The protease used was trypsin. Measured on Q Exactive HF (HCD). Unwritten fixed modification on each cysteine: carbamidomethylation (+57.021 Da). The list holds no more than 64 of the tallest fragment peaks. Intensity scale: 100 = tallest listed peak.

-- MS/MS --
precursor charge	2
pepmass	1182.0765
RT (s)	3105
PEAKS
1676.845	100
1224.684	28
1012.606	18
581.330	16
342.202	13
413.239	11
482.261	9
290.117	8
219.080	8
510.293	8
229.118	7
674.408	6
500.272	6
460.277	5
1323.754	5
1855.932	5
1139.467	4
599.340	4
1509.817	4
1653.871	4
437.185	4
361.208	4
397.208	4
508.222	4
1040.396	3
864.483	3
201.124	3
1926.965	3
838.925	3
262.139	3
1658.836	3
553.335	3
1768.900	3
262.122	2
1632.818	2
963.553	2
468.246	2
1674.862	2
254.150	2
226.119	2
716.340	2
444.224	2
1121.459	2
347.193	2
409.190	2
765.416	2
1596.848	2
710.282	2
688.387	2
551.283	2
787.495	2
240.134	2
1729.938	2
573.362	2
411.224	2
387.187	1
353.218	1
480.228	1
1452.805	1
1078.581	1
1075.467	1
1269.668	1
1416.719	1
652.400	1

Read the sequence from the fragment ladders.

Neutral mass 2362.138 Da (precursor m/z 1182.0765, 2+).

The y-ion series, read from the C-terminus, with a start of 19.018 (water plus a proton):
y2 262.139: +243.121 = a gap that may be D + K, or R + S (this step gives no order)
y3 361.208: +99.069 = V
y4 460.277: +99.069 = V
y5 573.362: +113.085 = L/I
y6 674.408: +101.046 = T
y7 787.495: +113.087 = L/I
y9 1012.606: +225.111 = a gap that may be P + Q (this step gives no order)
y11 1224.684: +212.078 = a gap that may be D + P (this step gives no order)
y12 1323.754: +99.070 = V
y13 1452.805: +129.051 = E
y14 1509.817: +57.012 = G
y15 1596.848: +87.031 = S
y16 1653.871: +57.023 = G
y17 1768.900: +115.029 = D
y18 1855.932: +87.032 = S
y19 1926.965: +71.033 = A
Step from the last y ion to MH+: 436.18 = a gap of unknown composition

Take a proton (1.007) as the start and read the b series from the N-terminus:
b2 219.080: +218.073 = a gap that may be A + M(+15.99), or M + S (this step gives no order)
b3 290.117: +71.037 = A
b4 437.185: +147.068 = F
b5 508.222: +71.037 = A
b7 710.282: +202.060 = a gap that may be A + M, or D + S (this step gives no order)
b(n) 1040.396: +330.114 = a gap of unknown composition
b(n) 1139.467: +99.071 = V

Result: <218.073>AFASDGSGEV<212.078><225.111>LTLVV<243.121>, incomplete where a mass is shown. L = Leu or Ile.

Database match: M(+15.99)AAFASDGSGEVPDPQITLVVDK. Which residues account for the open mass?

The gap of 218.073 is M(+15.99)A, calculated 218.073.
The gap of 212.078 is PD, calculated 212.080.
The gap of 225.111 is PQ, calculated 225.111.
The gap of 243.121 is DK, calculated 243.122.
Total: 2362.136 Da calculated, 2362.138 Da from the precursor.

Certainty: 99%
Labelled peaks:
219.080,b2+
226.119,b3-CH4SO+
262.122,a3+
262.139,y2+
290.117,b3+
361.208,y3+
409.190,a4+
437.185,b4+
444.224,b5-CH4SO+
460.277,y4+
480.228,a5+
508.222,b5+
551.283,internal PDPQI
553.335,internal PQITL
573.362,y5+
652.400,internal PQITLV
674.408,y6+
710.282,b7+
787.495,y7+
1012.606,y9+
1040.396,b11+
1075.467,b12-CH4SO+
1121.459,b12-H2O+
1139.467,b12+
1224.684,y11+
1323.754,y12+
1452.805,y13+
1509.817,y14+
1596.848,y15+
1653.871,y16+
1768.900,y17+
1855.932,y18+
1926.965,y19+